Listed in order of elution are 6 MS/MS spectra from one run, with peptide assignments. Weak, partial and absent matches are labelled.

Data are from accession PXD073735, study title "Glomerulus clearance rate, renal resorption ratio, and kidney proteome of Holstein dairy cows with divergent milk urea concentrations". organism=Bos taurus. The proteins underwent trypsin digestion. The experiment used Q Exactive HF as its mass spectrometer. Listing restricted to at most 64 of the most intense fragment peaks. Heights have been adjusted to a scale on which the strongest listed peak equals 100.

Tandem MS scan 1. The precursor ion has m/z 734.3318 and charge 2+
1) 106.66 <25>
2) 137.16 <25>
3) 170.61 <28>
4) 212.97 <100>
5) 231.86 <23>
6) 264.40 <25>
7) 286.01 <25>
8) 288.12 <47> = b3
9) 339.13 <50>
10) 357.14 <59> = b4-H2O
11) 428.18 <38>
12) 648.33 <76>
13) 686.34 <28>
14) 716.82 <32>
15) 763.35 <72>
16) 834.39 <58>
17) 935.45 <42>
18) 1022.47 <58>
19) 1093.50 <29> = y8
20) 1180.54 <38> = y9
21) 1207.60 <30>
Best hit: TADSVFC[Propionamide]PHYEK
Assignment confidence: possible

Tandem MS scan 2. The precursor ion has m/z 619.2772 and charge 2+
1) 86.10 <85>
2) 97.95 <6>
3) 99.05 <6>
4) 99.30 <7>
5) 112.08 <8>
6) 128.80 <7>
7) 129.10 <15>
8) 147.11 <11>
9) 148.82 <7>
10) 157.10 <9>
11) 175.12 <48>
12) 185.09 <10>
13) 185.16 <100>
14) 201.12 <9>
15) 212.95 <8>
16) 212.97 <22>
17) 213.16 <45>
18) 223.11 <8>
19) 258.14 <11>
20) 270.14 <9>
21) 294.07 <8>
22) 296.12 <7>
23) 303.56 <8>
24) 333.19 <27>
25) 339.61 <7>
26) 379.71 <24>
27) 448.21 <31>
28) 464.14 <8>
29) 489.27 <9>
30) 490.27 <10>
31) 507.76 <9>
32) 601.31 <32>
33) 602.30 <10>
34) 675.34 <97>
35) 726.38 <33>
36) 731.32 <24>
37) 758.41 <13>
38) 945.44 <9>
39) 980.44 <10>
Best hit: unknown

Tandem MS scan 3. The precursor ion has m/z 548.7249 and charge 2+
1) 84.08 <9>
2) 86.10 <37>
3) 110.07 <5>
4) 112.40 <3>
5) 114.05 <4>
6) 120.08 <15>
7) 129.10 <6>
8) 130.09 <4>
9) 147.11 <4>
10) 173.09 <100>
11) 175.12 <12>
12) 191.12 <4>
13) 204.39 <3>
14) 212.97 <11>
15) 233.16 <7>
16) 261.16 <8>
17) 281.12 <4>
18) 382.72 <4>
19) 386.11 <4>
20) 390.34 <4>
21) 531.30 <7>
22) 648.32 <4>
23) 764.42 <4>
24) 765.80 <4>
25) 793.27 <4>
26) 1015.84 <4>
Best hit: unidentified

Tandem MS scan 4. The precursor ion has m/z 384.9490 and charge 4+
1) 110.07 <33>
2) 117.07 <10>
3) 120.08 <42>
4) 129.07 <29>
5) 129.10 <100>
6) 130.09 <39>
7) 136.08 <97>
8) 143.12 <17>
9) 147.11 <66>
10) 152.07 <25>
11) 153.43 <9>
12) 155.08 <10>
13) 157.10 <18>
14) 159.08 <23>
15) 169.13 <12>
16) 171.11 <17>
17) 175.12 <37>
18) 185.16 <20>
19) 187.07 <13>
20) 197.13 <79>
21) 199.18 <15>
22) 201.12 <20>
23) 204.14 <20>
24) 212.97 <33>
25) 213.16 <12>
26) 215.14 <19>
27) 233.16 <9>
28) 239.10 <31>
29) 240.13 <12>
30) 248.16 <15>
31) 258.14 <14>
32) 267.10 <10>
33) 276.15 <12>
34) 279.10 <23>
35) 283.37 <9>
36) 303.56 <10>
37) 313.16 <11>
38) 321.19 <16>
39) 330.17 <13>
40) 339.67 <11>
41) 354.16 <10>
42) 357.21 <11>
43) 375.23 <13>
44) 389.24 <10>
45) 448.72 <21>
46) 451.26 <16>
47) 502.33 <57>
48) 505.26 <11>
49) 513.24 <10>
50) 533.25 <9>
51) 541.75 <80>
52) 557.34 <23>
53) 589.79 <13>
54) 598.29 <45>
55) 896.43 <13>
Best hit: no peptide assigned

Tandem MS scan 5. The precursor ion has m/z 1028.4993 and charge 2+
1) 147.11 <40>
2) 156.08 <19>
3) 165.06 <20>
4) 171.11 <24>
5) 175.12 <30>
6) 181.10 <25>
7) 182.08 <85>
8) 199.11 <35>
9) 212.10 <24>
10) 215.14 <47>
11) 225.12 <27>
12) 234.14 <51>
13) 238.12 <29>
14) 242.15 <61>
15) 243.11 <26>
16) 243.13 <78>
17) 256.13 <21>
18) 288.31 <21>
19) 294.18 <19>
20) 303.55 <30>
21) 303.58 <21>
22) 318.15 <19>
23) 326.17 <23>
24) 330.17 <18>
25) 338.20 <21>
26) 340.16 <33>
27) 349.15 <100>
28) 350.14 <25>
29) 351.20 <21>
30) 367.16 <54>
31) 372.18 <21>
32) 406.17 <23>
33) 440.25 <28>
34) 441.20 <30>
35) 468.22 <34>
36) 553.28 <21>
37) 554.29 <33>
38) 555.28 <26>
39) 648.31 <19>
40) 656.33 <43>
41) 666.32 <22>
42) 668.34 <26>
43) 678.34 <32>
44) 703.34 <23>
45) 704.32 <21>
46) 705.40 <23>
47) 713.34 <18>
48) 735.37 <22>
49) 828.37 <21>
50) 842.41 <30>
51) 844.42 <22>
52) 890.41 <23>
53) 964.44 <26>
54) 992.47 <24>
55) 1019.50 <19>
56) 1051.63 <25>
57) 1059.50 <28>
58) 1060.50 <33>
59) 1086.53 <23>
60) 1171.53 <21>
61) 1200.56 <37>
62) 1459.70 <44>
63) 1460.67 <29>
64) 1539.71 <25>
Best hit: unassigned

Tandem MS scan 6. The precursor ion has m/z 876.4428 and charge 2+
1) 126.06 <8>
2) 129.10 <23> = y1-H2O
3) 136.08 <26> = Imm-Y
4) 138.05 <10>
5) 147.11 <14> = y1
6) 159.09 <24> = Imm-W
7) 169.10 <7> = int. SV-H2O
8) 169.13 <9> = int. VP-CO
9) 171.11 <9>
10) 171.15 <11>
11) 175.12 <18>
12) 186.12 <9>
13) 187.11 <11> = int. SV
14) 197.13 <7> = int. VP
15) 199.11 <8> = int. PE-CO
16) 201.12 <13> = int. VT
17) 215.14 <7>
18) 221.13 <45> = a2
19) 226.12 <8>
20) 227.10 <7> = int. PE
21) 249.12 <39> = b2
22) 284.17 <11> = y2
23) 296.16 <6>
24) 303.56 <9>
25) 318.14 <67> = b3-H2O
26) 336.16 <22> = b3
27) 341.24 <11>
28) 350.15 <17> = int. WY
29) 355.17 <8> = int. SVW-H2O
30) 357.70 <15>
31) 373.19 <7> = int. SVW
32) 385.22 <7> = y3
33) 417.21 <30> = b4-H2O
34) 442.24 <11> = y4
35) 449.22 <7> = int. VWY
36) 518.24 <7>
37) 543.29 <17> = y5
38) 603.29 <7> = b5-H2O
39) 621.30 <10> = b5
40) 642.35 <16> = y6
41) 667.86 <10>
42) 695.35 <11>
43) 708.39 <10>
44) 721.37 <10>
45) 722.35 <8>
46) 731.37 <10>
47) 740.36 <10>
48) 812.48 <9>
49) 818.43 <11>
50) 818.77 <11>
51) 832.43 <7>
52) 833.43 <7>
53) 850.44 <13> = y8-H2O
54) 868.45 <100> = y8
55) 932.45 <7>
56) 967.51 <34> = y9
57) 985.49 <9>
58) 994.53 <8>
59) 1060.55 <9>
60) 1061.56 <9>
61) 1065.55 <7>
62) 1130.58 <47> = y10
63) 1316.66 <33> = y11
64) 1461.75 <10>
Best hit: TFSVWYVPEVTGTHK at M+1
Assignment confidence: probable
Chemical formula: C83H119N19O23 | Intensity explained: 70%